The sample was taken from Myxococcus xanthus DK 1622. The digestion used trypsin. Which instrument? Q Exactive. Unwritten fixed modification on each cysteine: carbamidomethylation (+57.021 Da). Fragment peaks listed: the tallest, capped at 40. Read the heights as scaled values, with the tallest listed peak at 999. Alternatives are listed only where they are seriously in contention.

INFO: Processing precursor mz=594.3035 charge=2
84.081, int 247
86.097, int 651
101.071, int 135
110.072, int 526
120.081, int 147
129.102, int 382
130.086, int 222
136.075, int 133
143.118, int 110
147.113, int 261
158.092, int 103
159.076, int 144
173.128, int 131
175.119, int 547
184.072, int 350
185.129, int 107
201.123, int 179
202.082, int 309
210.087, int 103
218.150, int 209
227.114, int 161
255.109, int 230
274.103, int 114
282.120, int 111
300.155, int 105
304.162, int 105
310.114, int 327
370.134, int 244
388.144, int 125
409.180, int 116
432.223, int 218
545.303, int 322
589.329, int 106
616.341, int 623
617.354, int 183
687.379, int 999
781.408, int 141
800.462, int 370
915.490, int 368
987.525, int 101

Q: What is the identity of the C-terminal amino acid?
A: That is arginine (R).

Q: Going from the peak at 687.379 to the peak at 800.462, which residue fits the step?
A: The interval measures 113.083 and matches leucine or isoleucine (L/I), residue mass 113.084.

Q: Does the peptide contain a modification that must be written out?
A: Nope.

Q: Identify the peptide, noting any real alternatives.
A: GGSADLAALQER 0.99

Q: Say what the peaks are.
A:
y(1): 175.119
y(2): 304.162
y(3): 432.223
y(4): 545.303
y(5): 616.341
y(6): 687.379
y(7): 800.462
y(8): 915.490
b(3): 202.082
b(5): 388.144
y(1)-NH3: 158.092
b(3)-H2O: 184.072
b(4)-H2O: 255.109
b(5)-H2O: 370.134
int. SA: 159.076
int. LA: 185.129
int. SAD: 274.103
int. ADL: 300.155
imm L/I: 86.097
imm Q: 101.071

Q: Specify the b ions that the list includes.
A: b3 and b5.

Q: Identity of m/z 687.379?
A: Ion: y(6). m/z: 687.379. Corresponds to the last 6 residues (AALQER), charge 1+.

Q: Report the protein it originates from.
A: Tetratricopeptide repeat protein (MXAN_3438, Q1D6T8), residues 1055 to 1066.